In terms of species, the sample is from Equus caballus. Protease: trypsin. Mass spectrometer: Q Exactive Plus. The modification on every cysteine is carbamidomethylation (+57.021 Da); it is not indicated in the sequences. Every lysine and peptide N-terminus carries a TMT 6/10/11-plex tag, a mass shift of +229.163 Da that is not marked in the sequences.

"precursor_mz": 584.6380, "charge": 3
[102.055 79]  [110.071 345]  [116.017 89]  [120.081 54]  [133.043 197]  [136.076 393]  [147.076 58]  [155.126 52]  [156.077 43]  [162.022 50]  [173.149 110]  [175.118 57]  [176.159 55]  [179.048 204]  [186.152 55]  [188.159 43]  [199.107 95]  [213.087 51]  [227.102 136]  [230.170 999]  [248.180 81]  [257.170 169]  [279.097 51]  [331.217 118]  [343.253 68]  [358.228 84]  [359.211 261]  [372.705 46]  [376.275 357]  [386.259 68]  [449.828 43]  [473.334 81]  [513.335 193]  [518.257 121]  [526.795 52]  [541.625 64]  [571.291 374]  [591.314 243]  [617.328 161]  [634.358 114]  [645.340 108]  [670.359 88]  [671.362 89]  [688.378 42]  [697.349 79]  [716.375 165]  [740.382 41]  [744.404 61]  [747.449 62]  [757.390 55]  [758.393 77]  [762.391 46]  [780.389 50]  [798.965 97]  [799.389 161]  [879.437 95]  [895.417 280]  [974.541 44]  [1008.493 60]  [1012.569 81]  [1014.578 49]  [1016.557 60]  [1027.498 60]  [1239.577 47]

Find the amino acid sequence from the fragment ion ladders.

Neutral precursor mass: 1750.892 Da, from m/z 584.6380 at charge 3+.

With water plus a proton (19.018) as the starting point, the y ladder from the C-terminus reads:
y1 376.275: +357.257 = K(+229.16)
y2 513.335: +137.060 = H
y4 744.404: +231.069 = a gap consistent with A + C(+57.02)
Beyond the last y ion, up to the whole peptide (MH+): 1007.50 = a gap of unknown composition

We read the b series from the N-terminus, starting from a proton (1.007):
b1 358.228: +357.221 = Q with the terminal +229.16
b2 518.257: +160.029 = C(+57.02)
b3 617.328: +99.071 = V
b4 780.389: +163.061 = Y
b5 895.417: +115.028 = D
b6 1008.493: +113.076 = L/I
b8 1239.577: +231.084 = a gap consistent with A + C(+57.02)
Taking water and the last b ion from MH+ leaves 494.31 = a gap consistent with H + K(+229.16)

Putting the steps together: QCVYDL(231.084 Da)HK. This is not a full sequence. Mass does not tell L from I, so L stands for either.

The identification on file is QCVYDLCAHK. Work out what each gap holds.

The gap of 231.084 is C[+57.0215]A, calculated 231.068.
Its calculated mass is 1750.890 Da, and the precursor gives 1750.892.

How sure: high
Identified fragments: H immonium at 110.071, C(cam) immonium at 133.043, Y immonium at 136.076, tag ion at 230.170, y2++ at 257.170, b1 at 358.228, y4++ at 372.705, y1 at 376.275, y2 at 513.335, b2 at 518.257, b3 at 617.328, y4 at 744.404, b4 at 780.389, b5 at 895.417, b6 at 1008.493, b8 at 1239.577